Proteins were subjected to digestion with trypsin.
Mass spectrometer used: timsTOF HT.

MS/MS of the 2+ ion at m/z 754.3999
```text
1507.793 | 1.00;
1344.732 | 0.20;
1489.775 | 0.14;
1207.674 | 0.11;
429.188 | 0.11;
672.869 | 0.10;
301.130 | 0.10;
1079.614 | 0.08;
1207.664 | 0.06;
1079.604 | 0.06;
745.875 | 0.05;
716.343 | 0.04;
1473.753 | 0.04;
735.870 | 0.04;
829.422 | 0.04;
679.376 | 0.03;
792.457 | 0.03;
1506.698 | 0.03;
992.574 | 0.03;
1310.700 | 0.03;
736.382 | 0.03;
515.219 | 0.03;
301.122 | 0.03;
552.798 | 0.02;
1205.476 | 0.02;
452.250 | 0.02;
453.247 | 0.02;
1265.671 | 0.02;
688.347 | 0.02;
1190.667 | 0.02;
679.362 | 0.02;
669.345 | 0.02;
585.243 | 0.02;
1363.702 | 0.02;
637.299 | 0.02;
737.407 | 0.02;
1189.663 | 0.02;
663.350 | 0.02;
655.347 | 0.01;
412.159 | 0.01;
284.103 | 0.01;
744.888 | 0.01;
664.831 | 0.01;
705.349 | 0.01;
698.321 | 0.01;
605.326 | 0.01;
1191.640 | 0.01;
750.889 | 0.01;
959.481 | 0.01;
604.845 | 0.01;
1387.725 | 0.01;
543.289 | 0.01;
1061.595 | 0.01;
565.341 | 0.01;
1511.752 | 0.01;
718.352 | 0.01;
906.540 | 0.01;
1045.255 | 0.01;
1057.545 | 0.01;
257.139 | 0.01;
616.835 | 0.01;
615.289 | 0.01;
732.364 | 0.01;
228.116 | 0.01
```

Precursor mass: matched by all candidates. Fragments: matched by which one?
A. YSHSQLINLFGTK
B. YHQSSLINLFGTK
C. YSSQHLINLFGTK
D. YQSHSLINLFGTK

The answer is B.

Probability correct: 99%
Assigned peaks: 1507.793 parent | 1344.732 y_12 | 429.188 b_3 | 672.869 y_12^2 | 301.130 b_2 | 1079.614 y_10 | 1207.664 y_11 | 745.875 parent-17^2 | 716.343 b_6 | 829.422 b_7 | 679.376 y_6 | 792.457 y_7 | 992.574 y_9 | 452.250 y_4 | 688.347 a_6 | 1190.667 y_11-18 13C | 585.243 b_5-18 | 1189.663 y_11-18 | 412.159 b_3-17 | 698.321 b_6-18 | 1061.595 y_10-18 | 565.341 y_5